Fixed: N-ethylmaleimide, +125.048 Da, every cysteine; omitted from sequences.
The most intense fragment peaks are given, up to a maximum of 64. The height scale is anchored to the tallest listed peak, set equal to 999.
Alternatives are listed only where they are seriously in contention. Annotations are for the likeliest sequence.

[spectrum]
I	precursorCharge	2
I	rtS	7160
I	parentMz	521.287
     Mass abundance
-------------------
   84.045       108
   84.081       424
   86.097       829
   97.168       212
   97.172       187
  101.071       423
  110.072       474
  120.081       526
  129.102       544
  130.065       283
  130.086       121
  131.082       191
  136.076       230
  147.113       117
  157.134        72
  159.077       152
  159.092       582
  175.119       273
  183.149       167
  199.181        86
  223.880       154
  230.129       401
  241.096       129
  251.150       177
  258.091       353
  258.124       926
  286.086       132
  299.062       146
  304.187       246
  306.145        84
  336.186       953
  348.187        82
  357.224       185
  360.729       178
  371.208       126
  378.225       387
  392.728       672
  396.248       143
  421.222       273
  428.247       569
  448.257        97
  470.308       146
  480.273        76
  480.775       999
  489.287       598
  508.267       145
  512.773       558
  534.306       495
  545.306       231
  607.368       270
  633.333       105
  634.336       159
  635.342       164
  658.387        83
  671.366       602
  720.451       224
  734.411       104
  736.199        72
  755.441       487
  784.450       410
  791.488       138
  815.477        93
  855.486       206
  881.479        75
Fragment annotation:
y(1): 175.119
y(3): 421.222
y(4): 534.306
y(5): 671.366
y(5)(2+): 336.186
y(6): 784.450
y(6)(2+): 392.728
y(7): 855.486
y(7)(2+): 428.247
b(2): 258.124
b(3): 371.208
b(4): 508.267
y(3)-CH4SO: 357.224
y(4)-CH4SO: 470.308
y(5)-CH4SO: 607.368
y(5)-CH4SO(2+): 304.187
y(6)-CH4SO: 720.451
y(6)-CH4SO(2+): 360.729
y(7)-CH4SO: 791.488
y(7)-CH4SO(2+): 396.248
a(2): 230.129
a(4): 480.273
precursor-CH4SO(2+): 489.287
precursor-NH3(2+): 512.773
internal LH: 251.150
Imm-L/I: 86.097
Imm-H: 110.072
Imm-W: 159.092
Proposed peptide: WALHIM[Oxidation]VR
Estimated confidence: 0.99
Modifications: oxidation on M6
Calculated monoisotopic mass: 1040.5590 Da
Matched intensity: 58%
Bonds covered: 6 of 7
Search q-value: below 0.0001
Neutral mass: 1040.559 Da
Order not fixed by the main ion series: M6-V7

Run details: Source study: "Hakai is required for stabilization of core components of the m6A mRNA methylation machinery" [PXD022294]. Sample origin: Drosophila melanogaster. Recorded for this sample: strain: S2R+; material: cells; genotype: control knockdown (lacZ dsRNA). The digest was prepared with trypsin. Measured on Q Exactive Plus (HCD).